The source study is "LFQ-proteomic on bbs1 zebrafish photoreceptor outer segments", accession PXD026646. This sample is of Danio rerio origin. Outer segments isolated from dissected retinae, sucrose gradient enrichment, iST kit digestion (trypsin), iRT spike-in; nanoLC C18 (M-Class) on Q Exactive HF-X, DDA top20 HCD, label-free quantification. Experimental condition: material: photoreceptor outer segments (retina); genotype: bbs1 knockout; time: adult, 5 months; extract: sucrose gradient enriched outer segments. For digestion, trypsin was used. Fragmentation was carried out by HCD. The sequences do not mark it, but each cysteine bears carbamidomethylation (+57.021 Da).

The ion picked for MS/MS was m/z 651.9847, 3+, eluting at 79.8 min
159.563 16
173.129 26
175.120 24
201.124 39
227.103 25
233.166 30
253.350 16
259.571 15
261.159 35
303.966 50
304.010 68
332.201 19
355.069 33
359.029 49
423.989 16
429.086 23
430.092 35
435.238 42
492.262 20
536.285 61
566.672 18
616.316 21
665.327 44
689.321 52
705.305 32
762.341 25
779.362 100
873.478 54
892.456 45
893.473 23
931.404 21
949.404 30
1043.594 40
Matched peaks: 175.120 = y1 | 435.238 = y3 | 536.285 = y4 | 616.316 = y10²⁺ | 665.327 = y5 | 705.305 = b8-H2O | 762.341 = y6-NH3 | 779.362 = y6 | 892.456 = y7 | 931.404 = b10-H2O | 949.404 = b10
Best hit: AGTGAYMAPEILNETPYR
Posterior probability: 0.90
Alternative assignments: none found
Modified residues: none
Chemical formula: C86H132N22O28S
Calculated monoisotopic mass: 1952.9302 Da
Organism: Danio rerio
Precursor neutral mass: 1952.932 Da
Residues the ladder does not order: A1-A8, P9-E10, P16-Y17